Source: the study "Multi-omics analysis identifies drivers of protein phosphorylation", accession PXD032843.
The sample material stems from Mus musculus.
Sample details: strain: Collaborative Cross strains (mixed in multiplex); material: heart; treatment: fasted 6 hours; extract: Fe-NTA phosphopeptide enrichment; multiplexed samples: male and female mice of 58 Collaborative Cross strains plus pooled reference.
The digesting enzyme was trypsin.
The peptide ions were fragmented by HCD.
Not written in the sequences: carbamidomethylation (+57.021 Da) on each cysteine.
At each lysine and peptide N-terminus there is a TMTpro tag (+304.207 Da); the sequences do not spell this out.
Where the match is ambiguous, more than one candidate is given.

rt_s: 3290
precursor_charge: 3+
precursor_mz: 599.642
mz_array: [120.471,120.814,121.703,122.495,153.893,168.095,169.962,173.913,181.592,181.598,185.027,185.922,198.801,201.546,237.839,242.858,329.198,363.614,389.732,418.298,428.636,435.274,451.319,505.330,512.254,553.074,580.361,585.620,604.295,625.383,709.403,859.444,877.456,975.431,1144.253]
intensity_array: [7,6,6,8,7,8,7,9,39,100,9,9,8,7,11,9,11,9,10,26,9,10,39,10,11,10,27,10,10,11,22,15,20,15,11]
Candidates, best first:
- LSS(ph)TSDIEEK: 0.50
- LSSTS(ph)DIEEK: 0.20
- LSST(ph)SDIEEK: 0.20
The peaks do not settle the modification site.
From protein: Protein phosphatase 1 regulatory subunit 12B (Ppp1r12b, Q8BG95) | Protein positions: 501-510 | Taxon: Mus musculus | Measured neutral mass: 1795.904 Da
Fragment assignments (best match): 451.319: y1, 580.361: y2, 418.298: b1, 709.403: y3, 877.456: b6-H3PO4, 975.431: b6, 505.330: b2